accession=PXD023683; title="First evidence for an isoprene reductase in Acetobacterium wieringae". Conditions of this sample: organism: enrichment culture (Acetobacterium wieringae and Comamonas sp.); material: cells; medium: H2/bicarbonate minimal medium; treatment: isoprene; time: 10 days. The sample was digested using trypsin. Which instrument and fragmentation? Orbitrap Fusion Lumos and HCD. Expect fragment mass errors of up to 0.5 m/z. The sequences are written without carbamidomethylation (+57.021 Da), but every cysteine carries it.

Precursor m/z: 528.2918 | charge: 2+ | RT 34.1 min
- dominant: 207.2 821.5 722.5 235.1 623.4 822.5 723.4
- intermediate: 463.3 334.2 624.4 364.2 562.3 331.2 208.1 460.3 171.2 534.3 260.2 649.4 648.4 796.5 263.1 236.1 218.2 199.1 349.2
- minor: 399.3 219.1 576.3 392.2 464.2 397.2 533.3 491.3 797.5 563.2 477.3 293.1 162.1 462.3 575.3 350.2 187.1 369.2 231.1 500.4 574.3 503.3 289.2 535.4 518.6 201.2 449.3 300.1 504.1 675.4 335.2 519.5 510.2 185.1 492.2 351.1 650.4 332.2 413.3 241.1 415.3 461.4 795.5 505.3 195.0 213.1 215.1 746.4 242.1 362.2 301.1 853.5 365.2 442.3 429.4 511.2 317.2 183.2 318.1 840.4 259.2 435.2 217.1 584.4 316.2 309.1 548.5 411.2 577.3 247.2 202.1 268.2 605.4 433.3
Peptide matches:
- SFVVYEAIK (prob. 99%)
Mods: none
Error: -0.8 ppm
Cleavages seen: 6 of 8
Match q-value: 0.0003
Order taken from the database: S1-F2, I8-K9
Fragment assignments: 260.2: y2 | 331.2: y3 | 460.3: y4 | 623.4: y5 | 722.5: y6 | 821.5: y7 | 235.1: b2 | 334.2: b3 | 433.3: b4 | 796.5: b7 | 442.3: y4-H2O | 415.3: b4-H2O | 207.2: a2 | 461.4: y4 isotope | 624.4: y5 isotope | 723.4: y6 isotope | 822.5: y7 isotope